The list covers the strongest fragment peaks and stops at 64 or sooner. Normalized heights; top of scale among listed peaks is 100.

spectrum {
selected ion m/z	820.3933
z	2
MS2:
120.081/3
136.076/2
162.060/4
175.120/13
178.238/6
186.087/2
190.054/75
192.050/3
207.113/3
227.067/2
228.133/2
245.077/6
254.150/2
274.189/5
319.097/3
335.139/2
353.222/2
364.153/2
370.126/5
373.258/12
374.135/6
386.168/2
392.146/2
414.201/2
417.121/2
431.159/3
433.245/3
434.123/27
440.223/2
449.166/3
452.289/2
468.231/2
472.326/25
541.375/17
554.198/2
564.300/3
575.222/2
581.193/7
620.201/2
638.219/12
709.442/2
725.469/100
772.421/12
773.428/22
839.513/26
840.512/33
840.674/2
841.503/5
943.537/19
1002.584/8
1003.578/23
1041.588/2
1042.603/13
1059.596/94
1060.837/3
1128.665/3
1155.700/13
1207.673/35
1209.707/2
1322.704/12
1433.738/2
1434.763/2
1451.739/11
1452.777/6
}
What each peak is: 175.120 (y1), 274.189 (y2), 373.258 (y3), 472.326 (y4), 725.469 (y7), 839.513 (y8), 1002.584 (y9), 1059.596 (y10), 190.054 (b1), 319.097 (b2), 434.123 (b3), 581.193 (b4), 638.219 (b5), 370.126 (b3-CH4SO), 620.201 (b5-H2O), 162.060 (a1), 227.067 (int ED-H2O), 245.077 (int ED), 254.150 (int PGV), 353.222 (int PGVV), 374.135 (int EDF-H2O), 392.146 (int EDF), 449.166 (int EDFG), 452.289 (int PGVVV), 120.081 (immonium F), 136.076 (immonium Y)
Peptide: (+42.01)-M(+15.99)EDFGYNPGVVVVR
Confidence: almost certain
Modified residues: acetylation on the N-terminus and oxidation on M1; Theoretical neutral mass: 1638.7712 Da; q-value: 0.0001; Organism: Trichoplusia ni; Order not shown by the fragments: P8-V10

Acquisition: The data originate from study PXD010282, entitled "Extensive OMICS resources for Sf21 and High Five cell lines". Organisms in this study: Spodoptera frugiperda and Trichoplusia ni. Sample conditions: strain: High Five; material: cells; extract: tryptic peptides, high pH reversed-phase prefractionated; method: MaxQuant Andromeda peak list, HCD FTMS. The sample was digested using trypsin. The software merged each recognised isotope cluster into one peak at charge 1.